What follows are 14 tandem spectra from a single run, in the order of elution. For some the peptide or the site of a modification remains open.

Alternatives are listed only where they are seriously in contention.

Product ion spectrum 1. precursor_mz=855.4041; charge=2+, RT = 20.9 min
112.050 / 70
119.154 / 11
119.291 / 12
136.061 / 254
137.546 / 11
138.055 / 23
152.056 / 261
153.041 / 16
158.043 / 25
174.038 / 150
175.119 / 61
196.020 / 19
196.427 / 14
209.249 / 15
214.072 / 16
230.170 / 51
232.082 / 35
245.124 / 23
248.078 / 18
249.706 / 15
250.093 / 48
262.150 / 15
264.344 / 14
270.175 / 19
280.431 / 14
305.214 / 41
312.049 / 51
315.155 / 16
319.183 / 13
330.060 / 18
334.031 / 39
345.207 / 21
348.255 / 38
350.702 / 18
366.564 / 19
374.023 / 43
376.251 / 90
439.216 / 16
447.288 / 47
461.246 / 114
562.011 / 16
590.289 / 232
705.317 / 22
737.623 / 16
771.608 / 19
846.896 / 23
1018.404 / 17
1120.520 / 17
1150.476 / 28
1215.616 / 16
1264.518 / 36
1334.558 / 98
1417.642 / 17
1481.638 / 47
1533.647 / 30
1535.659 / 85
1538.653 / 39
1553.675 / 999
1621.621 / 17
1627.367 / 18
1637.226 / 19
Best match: [TMTpro]-AAGGGGGSGEDEAQSR [probable]
Modified residues: a TMTpro tag on the N-terminus | Share of listed intensity explained: 23%
Labelled peaks: y1 = 175.119, y2 = 262.150, y4 = 461.246, y5 = 590.289, y6 = 705.317, y15 = 1334.558, b1 = 376.251, b2 = 447.288, b11 = 1120.520, y2-17 = 245.124, y10-17 = 1018.404, a1 = 348.255, p-17^2 = 846.896, intact tag = 305.214

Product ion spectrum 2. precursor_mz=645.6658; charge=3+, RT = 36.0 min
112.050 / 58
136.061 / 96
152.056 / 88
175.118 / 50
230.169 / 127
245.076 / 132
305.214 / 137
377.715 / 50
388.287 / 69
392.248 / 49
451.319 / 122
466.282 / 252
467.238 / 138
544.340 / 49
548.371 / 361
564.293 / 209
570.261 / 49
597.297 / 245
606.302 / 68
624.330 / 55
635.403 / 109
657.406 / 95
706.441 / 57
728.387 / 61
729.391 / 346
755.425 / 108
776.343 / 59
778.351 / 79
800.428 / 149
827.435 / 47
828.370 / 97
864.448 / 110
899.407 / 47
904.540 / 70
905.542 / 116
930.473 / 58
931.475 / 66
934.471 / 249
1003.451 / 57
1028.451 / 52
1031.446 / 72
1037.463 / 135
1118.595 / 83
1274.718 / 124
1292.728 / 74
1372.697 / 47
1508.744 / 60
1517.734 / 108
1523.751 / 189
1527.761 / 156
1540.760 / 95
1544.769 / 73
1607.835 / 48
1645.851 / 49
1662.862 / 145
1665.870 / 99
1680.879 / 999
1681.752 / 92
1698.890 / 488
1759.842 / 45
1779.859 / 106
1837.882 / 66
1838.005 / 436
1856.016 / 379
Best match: [TMTpro]-GSDGSRS[Phospho]PTASPK[TMTpro] [probable]
Modified residues: a TMTpro tag on the N-terminus, phosphorylation on S7 and a TMTpro tag on K13 | Share of listed intensity explained: 17%
Labelled peaks: y1 = 451.319, y2 = 548.371, y3 = 635.403, y4 = 706.441, y6 = 904.540, b3 = 564.293, b6 = 864.448, b7 = 1031.446, b7-98^2 = 467.238, a7 = 1003.451, intact tag = 305.214

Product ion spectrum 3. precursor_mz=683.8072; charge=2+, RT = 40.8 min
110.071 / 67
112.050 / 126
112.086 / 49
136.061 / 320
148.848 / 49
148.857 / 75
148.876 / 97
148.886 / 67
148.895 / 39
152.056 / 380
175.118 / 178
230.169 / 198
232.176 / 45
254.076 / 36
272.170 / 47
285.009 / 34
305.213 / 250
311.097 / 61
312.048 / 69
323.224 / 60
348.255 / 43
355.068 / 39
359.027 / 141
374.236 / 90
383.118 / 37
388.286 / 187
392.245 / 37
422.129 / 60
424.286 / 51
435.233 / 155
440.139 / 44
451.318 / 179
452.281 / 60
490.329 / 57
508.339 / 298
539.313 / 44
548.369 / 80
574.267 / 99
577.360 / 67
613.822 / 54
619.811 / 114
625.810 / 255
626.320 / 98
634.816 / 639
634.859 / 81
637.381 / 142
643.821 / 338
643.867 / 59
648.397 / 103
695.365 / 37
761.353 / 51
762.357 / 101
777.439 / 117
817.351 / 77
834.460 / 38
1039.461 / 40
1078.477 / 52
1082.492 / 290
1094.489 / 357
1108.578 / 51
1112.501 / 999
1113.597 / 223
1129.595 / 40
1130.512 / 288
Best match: [TMTpro]-FSS[Phospho]SGGGGGGGR [uncertain]; alternatively [TMTpro]-FSSS[Phospho]GGGGGGGR [uncertain]
The site of the modification is ambiguous.
Labelled peaks (first sequence): y1 = 175.118, y8 = 574.267, b1 = 452.281, b2 = 539.313, y11-98 = 817.351, b4-98 = 695.365, a1 = 424.286, p-98^2 = 634.816, immonium R-17 = 112.086, intact tag = 305.213

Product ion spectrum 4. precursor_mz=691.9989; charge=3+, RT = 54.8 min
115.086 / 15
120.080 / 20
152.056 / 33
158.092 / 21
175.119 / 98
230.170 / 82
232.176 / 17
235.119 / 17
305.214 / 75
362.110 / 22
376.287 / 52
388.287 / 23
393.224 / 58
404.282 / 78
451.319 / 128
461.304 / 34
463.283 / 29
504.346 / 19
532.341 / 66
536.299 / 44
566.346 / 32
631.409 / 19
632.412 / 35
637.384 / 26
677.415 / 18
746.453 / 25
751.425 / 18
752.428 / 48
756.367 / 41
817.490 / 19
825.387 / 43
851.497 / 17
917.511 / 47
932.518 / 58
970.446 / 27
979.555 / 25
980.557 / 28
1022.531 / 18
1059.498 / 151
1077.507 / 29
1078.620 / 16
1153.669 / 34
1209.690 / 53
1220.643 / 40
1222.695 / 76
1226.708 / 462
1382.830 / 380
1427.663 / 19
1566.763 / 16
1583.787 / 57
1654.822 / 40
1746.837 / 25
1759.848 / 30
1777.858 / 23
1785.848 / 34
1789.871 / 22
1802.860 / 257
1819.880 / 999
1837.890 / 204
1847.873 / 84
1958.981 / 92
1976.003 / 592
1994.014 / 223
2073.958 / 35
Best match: [TMTpro]-SSGPQRPHS[Phospho]FSEAFR [probable]
Modified residues: a TMTpro tag on the N-terminus and phosphorylation on S9 | Share of listed intensity explained: 13%
Labelled peaks: y1 = 175.119, y3 = 393.224, y6 = 756.367, b3 = 536.299, b6 = 917.511, y1-17 = 158.092, y7-98 = 825.387, y9-98 = 1059.498, b9-98 = 1220.643, b12-98 = 1583.787, b13-98 = 1654.822, immonium F = 120.080, intact tag = 305.214
Likely also present: [TMTpro]-VGAVNADK[TMTpro], charge 2, m/z 691.42; its peaks: y1 = 451.319, b2 = 461.304, b3 = 532.341, y2 = 566.346, b4 = 631.409, y3 = 637.384, y4 = 751.425

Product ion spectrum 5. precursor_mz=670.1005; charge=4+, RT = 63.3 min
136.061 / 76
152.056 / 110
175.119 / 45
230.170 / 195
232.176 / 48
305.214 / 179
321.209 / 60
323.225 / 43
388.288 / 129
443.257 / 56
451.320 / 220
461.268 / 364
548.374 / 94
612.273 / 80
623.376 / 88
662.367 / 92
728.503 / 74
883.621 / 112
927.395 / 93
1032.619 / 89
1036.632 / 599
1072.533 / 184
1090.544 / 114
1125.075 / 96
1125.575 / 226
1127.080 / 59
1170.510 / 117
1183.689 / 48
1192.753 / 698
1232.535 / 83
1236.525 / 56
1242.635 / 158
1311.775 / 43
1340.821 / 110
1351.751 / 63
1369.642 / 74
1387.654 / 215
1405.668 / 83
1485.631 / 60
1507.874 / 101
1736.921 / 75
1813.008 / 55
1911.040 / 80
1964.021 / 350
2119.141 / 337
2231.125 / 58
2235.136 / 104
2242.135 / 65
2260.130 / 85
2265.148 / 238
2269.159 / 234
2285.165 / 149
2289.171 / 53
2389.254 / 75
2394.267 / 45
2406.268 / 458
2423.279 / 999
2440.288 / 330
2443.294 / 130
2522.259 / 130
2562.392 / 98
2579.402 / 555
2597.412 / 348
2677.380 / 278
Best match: [TMTpro]-SS[Phospho]PERNDWEPPDK[TMTpro]K[TMTpro] [favoured]; alternatively [TMTpro]-S[Phospho]SPERNDWEPPDK[TMTpro]K[TMTpro] [outside chance]
The site of the modification is ambiguous.
Labelled peaks (first sequence): y1 = 451.320, y2 = 883.621, y5 = 1192.753, y7 = 1507.874, y12 = 2119.141, b7 = 1170.510, b9 = 1485.631, b2-98 = 461.268, b7-98 = 1072.533, b9-98 = 1387.654, p = 2677.380, int PERND = 612.273, intact tag = 305.214

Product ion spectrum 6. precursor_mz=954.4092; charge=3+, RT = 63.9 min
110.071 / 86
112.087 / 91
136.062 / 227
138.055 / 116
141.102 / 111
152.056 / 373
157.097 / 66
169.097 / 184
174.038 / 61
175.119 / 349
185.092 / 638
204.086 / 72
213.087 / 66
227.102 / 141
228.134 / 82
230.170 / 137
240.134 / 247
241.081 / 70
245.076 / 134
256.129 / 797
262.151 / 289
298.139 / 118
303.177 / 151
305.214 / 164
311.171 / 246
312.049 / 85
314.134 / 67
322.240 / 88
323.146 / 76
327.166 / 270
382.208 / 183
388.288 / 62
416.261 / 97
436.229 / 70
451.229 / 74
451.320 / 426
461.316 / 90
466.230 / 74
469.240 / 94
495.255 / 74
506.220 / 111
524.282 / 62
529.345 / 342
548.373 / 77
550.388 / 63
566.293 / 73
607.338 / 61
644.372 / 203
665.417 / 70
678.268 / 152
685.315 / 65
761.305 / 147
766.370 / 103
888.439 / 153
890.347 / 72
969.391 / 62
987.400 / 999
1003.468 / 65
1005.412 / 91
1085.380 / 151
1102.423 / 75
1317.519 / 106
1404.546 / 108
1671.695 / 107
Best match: [Acetyl]-AAAAPAAAASPEAPAVSGSADPET[Phospho]GDEDSR [secure]
Modified residues: acetylation on the N-terminus and phosphorylation on T24 | Share of listed intensity explained: 62%
Labelled peaks: y1 = 175.119, y2 = 262.151, y4 = 506.220, y6 = 678.268, y9 = 1085.380, b2 = 185.092, b3 = 256.129, b4 = 327.166, b6 = 495.255, b7 = 566.293, y7-98 = 761.305, y8-98 = 890.347, y9-98 = 987.400, y10-98 = 1102.423, y13-98 = 1317.519, y14-98 = 1404.546, y17-98 = 1671.695, a2 = 157.097, a3 = 228.134, int AP-28 = 141.102, int AP = 169.097, int DP = 213.087, int PE = 227.102, int AAP = 240.134, int DE = 245.076, int PEA = 298.139, int AAAP = 311.171, int SPE = 314.134, int PAAAA = 382.208, int PEAPA = 466.230, int PAAAAS = 469.240, immonium R-17 = 112.087

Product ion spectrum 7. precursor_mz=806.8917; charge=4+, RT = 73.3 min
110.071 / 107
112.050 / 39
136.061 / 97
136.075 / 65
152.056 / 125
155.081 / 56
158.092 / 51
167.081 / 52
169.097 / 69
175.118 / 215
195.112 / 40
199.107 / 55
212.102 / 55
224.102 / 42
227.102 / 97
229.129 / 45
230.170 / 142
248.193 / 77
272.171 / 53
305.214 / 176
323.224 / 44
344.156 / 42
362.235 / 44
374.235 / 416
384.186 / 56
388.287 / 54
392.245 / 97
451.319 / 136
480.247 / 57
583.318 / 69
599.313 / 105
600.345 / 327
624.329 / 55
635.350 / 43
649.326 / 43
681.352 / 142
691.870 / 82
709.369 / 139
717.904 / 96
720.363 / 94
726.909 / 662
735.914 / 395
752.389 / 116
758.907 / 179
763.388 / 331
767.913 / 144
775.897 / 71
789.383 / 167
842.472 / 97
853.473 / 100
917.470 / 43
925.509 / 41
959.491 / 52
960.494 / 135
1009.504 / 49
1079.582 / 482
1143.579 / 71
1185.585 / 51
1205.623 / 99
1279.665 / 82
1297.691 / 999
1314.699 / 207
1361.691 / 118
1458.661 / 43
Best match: [TMTpro]-GQGSEPAAITGGQVGPETPEPPPS[Phospho]PPETR [uncertain]
Labelled peaks: y1 = 175.118, y5 = 599.313, b1 = 362.235, b5 = 763.388, y1-17 = 158.092, y9-98 = 959.491, y9-98^2 = 480.247, y11-98 = 1185.585, intact tag = 305.214

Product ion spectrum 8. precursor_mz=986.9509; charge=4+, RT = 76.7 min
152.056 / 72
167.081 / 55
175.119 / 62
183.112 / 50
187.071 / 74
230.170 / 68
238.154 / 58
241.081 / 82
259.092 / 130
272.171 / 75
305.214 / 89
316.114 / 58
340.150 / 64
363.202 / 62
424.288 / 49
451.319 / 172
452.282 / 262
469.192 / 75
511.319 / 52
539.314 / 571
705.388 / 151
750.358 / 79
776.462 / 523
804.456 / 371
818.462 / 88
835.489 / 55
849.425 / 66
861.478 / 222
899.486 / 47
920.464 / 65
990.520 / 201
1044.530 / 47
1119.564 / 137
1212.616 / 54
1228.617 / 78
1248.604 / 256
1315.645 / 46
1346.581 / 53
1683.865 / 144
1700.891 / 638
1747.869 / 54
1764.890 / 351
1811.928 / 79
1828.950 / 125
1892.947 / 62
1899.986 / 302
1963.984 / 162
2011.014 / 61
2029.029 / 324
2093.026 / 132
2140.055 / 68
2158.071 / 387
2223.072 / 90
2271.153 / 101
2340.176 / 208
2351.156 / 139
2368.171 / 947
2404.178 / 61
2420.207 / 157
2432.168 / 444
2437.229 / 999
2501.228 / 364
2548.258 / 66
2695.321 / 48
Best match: [TMTpro]-FSPS[Phospho]VGEEEPS[Phospho]LEEAQPQQQQQQPM[Oxidation]NIRPR [secure]
Modified residues: a TMTpro tag on the N-terminus, phosphorylation on S4, phosphorylation on S11 and oxidation on M25 | Share of listed intensity explained: 52%
Labelled peaks: y1 = 175.119, y2 = 272.171, y7 = 899.486, y14 = 1764.890, y15 = 1892.947, y16 = 1963.984, y17 = 2093.026, b1 = 452.282, b2 = 539.314, b9 = 1346.581, y7-64 = 835.489, y14-64 = 1700.891, y14-17 = 1747.869, y15-64 = 1828.950, y16-64 = 1899.986, y17-64 = 2029.029, y18-64 = 2158.071, y19-64 = 2271.153, y20-98 = 2404.178, y21-98 = 2501.228, y22-98^2 = 1315.645, b4-98 = 705.388, b5-98 = 804.456, b6-98 = 861.478, b7-98 = 990.520, b8-98 = 1119.564, b9-98 = 1248.604, a1 = 424.288, a2 = 511.319, int GEE = 316.114, intact tag = 305.214

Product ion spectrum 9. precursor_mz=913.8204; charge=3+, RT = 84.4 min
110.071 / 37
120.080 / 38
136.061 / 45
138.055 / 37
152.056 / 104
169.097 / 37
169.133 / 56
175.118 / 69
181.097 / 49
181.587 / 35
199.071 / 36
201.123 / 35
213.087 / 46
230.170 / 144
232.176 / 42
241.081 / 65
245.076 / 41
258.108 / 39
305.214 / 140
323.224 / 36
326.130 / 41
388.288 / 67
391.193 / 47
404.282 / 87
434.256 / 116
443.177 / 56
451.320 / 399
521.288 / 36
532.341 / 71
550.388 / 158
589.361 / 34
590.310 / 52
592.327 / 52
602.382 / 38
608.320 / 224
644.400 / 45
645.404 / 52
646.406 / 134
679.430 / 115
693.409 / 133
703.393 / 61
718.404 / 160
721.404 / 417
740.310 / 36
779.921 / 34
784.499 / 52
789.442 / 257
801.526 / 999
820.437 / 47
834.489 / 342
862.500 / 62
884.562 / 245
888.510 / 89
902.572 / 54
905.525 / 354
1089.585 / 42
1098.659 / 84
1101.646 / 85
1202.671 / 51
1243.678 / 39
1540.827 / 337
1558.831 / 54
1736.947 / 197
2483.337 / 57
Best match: [TMTpro]-ESSIIAPVPTEDVDT[Phospho]PPRK[TMTpro] [probable]; alternatively [TMTpro]-ESSIIAPVPT[Phospho]EDVDTPPRK[TMTpro] [outside chance]
The site of the modification is ambiguous.
Modified residues: a TMTpro tag on the N-terminus, phosphorylation on T15 and a TMTpro tag on K19 | Share of listed intensity explained: 61%
Labelled peaks (first sequence): y1 = 451.320, y4 = 801.526, b1 = 434.256, b2 = 521.288, b3 = 608.320, b4 = 721.404, b5 = 834.489, b6 = 905.525, b8 = 1101.646, y4-17 = 784.499, y5-98 = 884.562, y7-98 = 1098.659, y11-98 = 1540.827, y13-98 = 1736.947, b3-18 = 590.310, b4-18 = 703.393, a4 = 693.409, int AP = 169.097, int SI = 201.123, int ED = 245.076, int PTED = 443.177, intact tag = 305.214

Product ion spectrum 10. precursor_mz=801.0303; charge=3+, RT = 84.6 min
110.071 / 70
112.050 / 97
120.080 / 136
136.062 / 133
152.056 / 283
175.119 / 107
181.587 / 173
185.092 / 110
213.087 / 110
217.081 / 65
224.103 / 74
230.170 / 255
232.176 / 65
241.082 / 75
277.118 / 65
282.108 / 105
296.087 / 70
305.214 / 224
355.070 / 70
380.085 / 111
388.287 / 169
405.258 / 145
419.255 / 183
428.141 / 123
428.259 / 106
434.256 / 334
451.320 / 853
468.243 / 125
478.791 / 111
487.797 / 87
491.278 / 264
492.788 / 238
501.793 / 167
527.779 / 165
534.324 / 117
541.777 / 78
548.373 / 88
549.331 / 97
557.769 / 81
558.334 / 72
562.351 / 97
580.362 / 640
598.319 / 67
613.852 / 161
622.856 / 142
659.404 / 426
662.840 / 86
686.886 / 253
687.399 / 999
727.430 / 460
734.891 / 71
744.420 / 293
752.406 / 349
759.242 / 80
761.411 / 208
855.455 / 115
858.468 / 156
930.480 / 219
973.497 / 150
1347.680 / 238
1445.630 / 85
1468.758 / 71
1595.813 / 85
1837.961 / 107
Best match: [TMTpro]-EGPVGGES[Phospho]DSEDMFEK[TMTpro] [probable]; alternatively [TMTpro]-EGPVGGESDS[Phospho]EDMFEK[TMTpro] [outside chance]
The site of the modification is ambiguous.
Modified residues: a TMTpro tag on the N-terminus, phosphorylation on S8 and a TMTpro tag on K16 | Share of listed intensity explained: 47%
Labelled peaks (first sequence): y1 = 451.320, y2 = 580.362, y3 = 727.430, y4 = 858.468, y5 = 973.497, b1 = 434.256, b2 = 491.278, b4 = 687.399, b5 = 744.420, b7 = 930.480, y2-18 = 562.351, b12-98 = 1445.630, a4 = 659.404, int SE = 217.081, int FE = 277.118, immonium F = 120.080, intact tag = 305.214

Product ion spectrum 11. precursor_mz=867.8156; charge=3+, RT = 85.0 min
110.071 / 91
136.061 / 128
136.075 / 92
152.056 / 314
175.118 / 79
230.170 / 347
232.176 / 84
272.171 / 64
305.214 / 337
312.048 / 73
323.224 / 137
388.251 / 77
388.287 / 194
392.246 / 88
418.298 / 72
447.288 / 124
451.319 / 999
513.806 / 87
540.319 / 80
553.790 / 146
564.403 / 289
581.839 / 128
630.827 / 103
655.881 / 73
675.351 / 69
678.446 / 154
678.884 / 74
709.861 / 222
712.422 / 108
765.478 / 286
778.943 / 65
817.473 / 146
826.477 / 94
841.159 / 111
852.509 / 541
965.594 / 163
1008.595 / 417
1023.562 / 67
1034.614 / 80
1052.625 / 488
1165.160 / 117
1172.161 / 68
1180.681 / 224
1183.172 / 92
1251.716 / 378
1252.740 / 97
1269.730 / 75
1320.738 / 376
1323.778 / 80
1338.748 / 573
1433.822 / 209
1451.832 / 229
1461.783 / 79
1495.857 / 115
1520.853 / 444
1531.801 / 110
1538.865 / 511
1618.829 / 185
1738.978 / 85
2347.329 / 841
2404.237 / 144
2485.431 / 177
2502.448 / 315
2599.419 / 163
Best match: [TMTpro]-SK[TMTpro]S[Phospho]DATASISLSSNLK[TMTpro] [probable]
Modified residues: a TMTpro tag on the N-terminus, a TMTpro tag on K2, phosphorylation on S3 and a TMTpro tag on K16 | Share of listed intensity explained: 56%
Labelled peaks: y1 = 451.319, y2 = 564.403, y3 = 678.446, y4 = 765.478, y5 = 852.509, y6 = 965.594, y7 = 1052.625, y9 = 1252.740, y10 = 1323.778, y12 = 1495.857, b1 = 392.246, b4^2 = 553.790, b7^2 = 675.351, y7-18 = 1034.614, b3-98^2 = 447.288, b4-98 = 1008.595, b5-98^2 = 540.319, b6-98 = 1180.681, b6-18^2 = 630.827, b7-98 = 1251.716, b8-98 = 1338.748, b8-18^2 = 709.861, b9-98 = 1451.832, b9-18 = 1531.801, b10-98 = 1538.865, b10-18 = 1618.829, b11-98^2 = 826.477, b12-98 = 1738.978, intact tag = 305.214

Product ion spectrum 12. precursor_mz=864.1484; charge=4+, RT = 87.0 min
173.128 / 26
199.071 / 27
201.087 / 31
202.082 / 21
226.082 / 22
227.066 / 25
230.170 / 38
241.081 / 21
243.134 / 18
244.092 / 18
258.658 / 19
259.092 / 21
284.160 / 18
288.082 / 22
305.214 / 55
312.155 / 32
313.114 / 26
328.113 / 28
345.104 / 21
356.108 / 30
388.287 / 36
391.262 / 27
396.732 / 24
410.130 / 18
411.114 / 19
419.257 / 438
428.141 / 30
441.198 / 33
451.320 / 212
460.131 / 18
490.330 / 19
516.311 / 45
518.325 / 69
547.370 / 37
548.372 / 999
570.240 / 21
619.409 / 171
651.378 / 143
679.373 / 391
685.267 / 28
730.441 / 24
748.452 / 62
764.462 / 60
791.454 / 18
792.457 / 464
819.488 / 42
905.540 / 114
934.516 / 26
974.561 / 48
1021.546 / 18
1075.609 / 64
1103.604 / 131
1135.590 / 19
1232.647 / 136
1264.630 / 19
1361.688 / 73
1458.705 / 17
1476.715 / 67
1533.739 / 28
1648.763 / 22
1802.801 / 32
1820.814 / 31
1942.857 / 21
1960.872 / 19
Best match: [TMTpro]-NPYLLS[Phospho]EEEDGDGDASIENSDAEAPK[TMTpro] [secure]
Modified residues: a TMTpro tag on the N-terminus, phosphorylation on S6 and a TMTpro tag on K26 | Share of listed intensity explained: 84%
Labelled peaks: y1 = 451.320, y2 = 548.372, y3 = 619.409, y4 = 748.452, y5 = 819.488, y6 = 934.516, y7 = 1021.546, y8 = 1135.590, y9 = 1264.630, b1 = 419.257, b2 = 516.311, b3 = 679.373, b4 = 792.457, b5 = 905.540, y4-18 = 730.441, b6-98 = 974.561, b7-98 = 1103.604, b8-98 = 1232.647, b9-98 = 1361.688, b10-98 = 1476.715, b11-98 = 1533.739, b12-98 = 1648.763, b14-98 = 1820.814, a1 = 391.262, a3 = 651.378, a4 = 764.462, int AE = 201.087, int NS = 202.082, int EN-18 = 226.082, int EE-18 = 241.081, int IE = 243.134, int EN = 244.092, int EE = 259.092, int DGD = 288.082, int DGDG = 345.104, int LS[Phospho]E = 410.130, intact tag = 305.214

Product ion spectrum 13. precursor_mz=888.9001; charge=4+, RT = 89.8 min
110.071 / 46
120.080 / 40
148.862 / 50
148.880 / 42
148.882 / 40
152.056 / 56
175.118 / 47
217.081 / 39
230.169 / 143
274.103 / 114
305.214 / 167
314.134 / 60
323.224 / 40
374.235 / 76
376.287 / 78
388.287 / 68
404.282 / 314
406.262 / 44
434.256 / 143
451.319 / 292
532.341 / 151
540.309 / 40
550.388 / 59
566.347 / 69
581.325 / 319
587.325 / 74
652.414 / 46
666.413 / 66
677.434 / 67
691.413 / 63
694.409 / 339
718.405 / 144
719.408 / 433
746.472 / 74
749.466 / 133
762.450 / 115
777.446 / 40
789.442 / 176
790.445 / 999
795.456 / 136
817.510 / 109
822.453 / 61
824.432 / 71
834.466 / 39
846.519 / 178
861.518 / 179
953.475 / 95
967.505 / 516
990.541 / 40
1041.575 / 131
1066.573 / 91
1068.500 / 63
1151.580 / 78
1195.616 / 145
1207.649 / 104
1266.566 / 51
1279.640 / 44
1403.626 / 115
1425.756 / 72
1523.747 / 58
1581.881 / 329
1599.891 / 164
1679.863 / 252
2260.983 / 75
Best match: [TMTpro]-EFITGDVEPTDAES[Phospho]AWHSENEEEDK[TMTpro] [uncertain]; alternatively [TMTpro]-EFITGDVEPT[Phospho]DAESAWHSENEEEDK[TMTpro] [outside chance]; alternatively [TMTpro]-EFITGDVEPTDAESAWHS[Phospho]ENEEEDK[TMTpro] [outside chance]
The site of the modification is ambiguous.
Labelled peaks (first sequence): y1 = 451.319, y2 = 566.347, y4 = 824.432, y5 = 953.475, b1 = 434.256, b2 = 581.325, b3 = 694.409, b4 = 795.456, b6 = 967.505, b7 = 1066.573, b8 = 1195.616, y8-17 = 1266.566, y9-17 = 1403.626, b4-18 = 777.446, b5-18 = 834.466, a1 = 406.262, a3 = 666.413, int TGD = 274.103, int PTD = 314.134, immonium H = 110.071, immonium F = 120.080, intact tag = 305.214

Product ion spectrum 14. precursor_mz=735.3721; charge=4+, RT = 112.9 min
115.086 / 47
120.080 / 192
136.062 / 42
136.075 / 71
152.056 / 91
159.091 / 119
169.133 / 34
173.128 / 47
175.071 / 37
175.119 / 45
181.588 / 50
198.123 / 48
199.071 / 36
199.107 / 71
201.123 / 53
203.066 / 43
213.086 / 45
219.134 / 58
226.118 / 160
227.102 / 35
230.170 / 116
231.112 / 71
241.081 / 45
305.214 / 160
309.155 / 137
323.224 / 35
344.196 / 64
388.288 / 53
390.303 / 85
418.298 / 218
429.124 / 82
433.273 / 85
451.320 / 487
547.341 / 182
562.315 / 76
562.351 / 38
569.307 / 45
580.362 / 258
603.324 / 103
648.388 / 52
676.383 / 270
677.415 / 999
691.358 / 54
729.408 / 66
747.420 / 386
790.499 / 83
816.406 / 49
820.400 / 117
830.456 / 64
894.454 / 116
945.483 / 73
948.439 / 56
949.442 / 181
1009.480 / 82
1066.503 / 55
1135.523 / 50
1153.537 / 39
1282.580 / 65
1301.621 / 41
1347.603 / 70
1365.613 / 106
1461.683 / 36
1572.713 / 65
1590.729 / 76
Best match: [TMTpro]-IEEAM[Oxidation]DGSET[Phospho]PQLFTVLPEK[TMTpro] [probable]; alternatively [TMTpro]-IEEAM[Oxidation]DGSETPQLFT[Phospho]VLPEK[TMTpro] [outside chance]
The site of the modification is ambiguous.
Modified residues: a TMTpro tag on the N-terminus, oxidation on M5, phosphorylation on T10 and a TMTpro tag on K20 | Share of listed intensity explained: 67%
Labelled peaks (first sequence): y1 = 451.320, y2 = 580.362, y3 = 677.415, y4 = 790.499, b1 = 418.298, b2 = 547.341, b3 = 676.383, b4 = 747.420, b5 = 894.454, b6 = 1009.480, b7 = 1066.503, b8 = 1153.537, b9 = 1282.580, y2-18 = 562.351, b4-18 = 729.408, b5-64 = 830.456, b6-64 = 945.483, b8-18 = 1135.523, b10-98 = 1365.613, b12-98 = 1590.729, a1 = 390.303, a3 = 648.388, int TV-28 = 173.128, int PQ-28 = 198.123, int PE-28 = 199.107, int TV = 201.123, int PQ = 226.118, int PE = 227.102, immonium F = 120.080, intact tag = 305.214

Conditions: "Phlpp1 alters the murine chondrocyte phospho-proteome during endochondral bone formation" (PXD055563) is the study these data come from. The sample originates from Mus musculus. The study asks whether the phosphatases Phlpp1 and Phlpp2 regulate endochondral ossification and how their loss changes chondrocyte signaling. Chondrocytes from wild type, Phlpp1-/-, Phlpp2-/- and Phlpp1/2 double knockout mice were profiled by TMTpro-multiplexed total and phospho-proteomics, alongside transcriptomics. The sample: material: chondrocytes; extract: phosphopeptide enriched (Fe-NTA); fraction: 07. Enzymatic digestion was performed using trypsin. Spectrometer: Orbitrap Fusion Lumos.